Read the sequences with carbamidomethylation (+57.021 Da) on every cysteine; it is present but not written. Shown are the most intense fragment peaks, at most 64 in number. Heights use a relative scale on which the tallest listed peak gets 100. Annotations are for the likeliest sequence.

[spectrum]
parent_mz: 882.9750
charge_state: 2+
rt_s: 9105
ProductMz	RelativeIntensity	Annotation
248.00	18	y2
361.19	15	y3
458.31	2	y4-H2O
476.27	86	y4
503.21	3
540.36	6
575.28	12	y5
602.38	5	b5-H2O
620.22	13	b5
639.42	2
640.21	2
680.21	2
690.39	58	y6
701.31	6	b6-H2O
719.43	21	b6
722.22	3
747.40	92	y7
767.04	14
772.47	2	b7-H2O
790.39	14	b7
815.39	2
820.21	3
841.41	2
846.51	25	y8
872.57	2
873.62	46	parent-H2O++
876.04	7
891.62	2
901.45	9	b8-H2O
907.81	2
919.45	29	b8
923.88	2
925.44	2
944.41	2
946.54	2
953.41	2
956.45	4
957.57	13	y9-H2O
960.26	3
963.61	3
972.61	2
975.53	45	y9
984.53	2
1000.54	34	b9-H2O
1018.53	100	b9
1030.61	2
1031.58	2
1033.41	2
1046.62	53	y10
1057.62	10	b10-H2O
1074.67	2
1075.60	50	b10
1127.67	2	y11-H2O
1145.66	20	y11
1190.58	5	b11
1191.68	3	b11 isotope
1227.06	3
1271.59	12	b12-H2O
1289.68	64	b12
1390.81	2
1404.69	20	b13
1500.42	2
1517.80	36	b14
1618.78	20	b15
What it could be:
  YLETLVAEVGDVDITK | 99%
Modifications: none | Molecular formula: C79H129N17O28 | Calculated monoisotopic mass: 1763.9193 Da | Mass error: +9.1 ppm | Matched intensity: 91% | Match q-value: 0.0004 | From protein: Electron transfer flavoprotein alpha/beta-subunit (dsmv_3831, S7U3P5) | Location: 189-204 | Species: Desulfococcus multivorans | Precursor neutral mass: 1763.935 Da | Order not fixed by the main ion series: Y1-L5

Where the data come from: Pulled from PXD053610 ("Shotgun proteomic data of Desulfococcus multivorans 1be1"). Organism: Desulfococcus multivorans DSM 2059. Sample details: strain: 1be1 (DSM 2059); material: cells; extract: whole-cell lysate, tryptic digest (soluble proteins, shotgun). Proteins were cut into peptides with trypsin. Mass spectrometer used: Bruker Daltonics amaZon series. MS2 resolution: low (0.5 m/z tolerance).